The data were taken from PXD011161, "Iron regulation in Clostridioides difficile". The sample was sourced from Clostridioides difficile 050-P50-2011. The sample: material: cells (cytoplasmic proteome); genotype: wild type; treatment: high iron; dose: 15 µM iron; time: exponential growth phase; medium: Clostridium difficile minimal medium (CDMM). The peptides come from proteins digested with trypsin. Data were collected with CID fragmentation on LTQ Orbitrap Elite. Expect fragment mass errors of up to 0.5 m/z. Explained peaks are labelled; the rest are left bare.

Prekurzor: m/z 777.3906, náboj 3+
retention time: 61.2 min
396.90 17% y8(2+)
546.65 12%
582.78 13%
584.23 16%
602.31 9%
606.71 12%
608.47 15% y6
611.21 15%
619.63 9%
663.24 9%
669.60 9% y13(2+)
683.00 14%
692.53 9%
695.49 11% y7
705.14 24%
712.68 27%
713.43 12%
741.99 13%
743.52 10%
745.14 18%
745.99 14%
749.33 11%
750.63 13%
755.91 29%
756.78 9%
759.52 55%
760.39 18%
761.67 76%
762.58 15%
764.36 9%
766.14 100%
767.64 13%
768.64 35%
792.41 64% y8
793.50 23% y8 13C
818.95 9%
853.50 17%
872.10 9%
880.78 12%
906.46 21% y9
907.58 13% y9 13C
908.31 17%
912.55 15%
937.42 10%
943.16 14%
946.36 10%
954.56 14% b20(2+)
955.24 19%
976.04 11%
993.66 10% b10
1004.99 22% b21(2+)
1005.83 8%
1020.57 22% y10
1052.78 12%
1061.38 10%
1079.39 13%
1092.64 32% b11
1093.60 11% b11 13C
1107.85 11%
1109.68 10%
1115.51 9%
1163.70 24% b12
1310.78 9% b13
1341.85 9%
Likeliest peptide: SIVEAHGGEIVAFNNPSGGATFR
Certainty: firm, 99%
PTMs: none
Chemical formula: C102H156N30O33
Calculated monoisotopic mass: 2329.1451 Da
Mass error: +2.1 ppm
Residues whose order the peaks leave open: S1-I10, G18-A20, F22-R23